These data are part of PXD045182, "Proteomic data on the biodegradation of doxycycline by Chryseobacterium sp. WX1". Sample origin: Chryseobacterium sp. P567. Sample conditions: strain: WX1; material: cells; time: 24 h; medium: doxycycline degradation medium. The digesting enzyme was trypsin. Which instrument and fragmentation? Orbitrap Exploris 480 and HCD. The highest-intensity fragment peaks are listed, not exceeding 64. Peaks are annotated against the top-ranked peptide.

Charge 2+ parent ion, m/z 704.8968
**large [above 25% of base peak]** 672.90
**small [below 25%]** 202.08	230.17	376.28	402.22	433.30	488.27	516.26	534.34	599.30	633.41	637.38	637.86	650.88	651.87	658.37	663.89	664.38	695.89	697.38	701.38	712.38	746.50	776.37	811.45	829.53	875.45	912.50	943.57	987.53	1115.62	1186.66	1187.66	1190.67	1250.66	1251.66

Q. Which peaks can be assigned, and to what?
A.
ion	m/z
y1	376.28
y2	433.30
y3	534.34
y4	633.41
y5	746.50
b2	402.22
b3	516.26
b5	776.37
b6	875.45
y6-CH4SO	829.53
y7-CH4SO	943.57
b4-CH4SO	599.30
b5-CH4SO	712.38
b6-CH4SO	811.45
b7-CH4SO	912.50
a3	488.27
prec-CH4SO²⁺	672.90
prec-H2O²⁺	695.89
cleaved tag	230.17

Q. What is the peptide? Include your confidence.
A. (+229.16)-GDNM(+15.99)LVTGK(+229.16), high, 99%